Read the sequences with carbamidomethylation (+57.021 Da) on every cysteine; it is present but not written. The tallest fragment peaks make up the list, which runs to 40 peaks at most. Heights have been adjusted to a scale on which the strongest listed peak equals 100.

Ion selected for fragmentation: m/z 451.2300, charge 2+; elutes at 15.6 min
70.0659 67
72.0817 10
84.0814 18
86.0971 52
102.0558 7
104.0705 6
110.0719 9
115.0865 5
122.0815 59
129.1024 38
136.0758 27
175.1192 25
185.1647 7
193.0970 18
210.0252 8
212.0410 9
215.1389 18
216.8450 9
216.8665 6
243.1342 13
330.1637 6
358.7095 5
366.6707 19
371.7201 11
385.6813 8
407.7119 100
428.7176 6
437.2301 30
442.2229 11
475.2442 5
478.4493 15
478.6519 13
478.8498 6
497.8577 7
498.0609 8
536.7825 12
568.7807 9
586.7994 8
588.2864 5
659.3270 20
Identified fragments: 175.1192 [y1 +R] | 588.2864 [y4 +FHE] | 659.3270 [y5 +A] | 330.1637 [y5^2] | 243.1342 [b2 +LE] | 385.6813 [y6-H2O^2] | 215.1389 [a2] | 442.2229 [p-H2O^2] | 86.0971 [immonium L/I] | 102.0558 [immonium E] | 110.0719 [immonium H]
Leading candidate: LEAFHER
Match probability: 90%
Close rivals: n/a
Mods: none | Calculated monoisotopic mass: 900.4454 Da | Bonds covered: 3 of 6 | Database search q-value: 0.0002 | Source protein: Scaffold attachment factor B2 (SAFB2, Q14151) | Organism: Homo sapiens

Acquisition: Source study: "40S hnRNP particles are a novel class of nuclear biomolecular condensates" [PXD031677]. The analysed material came from Homo sapiens. Cleaved with trypsin.